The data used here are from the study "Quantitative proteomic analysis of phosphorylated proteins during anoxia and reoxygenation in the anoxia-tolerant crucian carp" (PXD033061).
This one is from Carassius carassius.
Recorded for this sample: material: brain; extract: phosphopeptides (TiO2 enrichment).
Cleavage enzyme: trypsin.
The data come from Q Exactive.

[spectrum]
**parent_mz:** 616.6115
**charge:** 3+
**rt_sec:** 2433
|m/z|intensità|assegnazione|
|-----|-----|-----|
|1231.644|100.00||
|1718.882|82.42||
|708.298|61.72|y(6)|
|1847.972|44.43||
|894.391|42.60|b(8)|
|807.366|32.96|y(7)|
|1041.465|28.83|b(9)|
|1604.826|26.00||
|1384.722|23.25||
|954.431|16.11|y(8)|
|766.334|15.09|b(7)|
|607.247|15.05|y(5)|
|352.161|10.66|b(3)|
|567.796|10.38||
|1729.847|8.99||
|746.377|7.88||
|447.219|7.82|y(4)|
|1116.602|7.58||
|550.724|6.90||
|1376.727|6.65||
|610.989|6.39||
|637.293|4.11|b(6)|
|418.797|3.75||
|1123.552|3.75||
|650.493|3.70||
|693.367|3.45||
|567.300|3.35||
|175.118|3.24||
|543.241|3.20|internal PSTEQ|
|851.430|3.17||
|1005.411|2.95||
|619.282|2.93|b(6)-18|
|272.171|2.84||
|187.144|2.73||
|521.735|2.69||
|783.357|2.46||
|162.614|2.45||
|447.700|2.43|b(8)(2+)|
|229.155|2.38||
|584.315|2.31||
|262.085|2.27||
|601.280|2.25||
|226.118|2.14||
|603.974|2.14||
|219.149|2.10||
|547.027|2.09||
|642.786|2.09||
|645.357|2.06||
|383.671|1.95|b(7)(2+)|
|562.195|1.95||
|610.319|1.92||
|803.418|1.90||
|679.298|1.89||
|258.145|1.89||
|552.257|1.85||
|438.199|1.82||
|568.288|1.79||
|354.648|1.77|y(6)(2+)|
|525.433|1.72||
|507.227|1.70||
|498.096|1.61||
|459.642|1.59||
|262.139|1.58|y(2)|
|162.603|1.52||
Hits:
1. DVHPSTEQFVTC(+57.02)GQDK - high, 99%
Mods: carbamidomethylation on C12 | Calculated mass: 1846.8156 Da | Cleavages seen: 9 of 15 | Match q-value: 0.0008 | Termini: one end was not made by the enzyme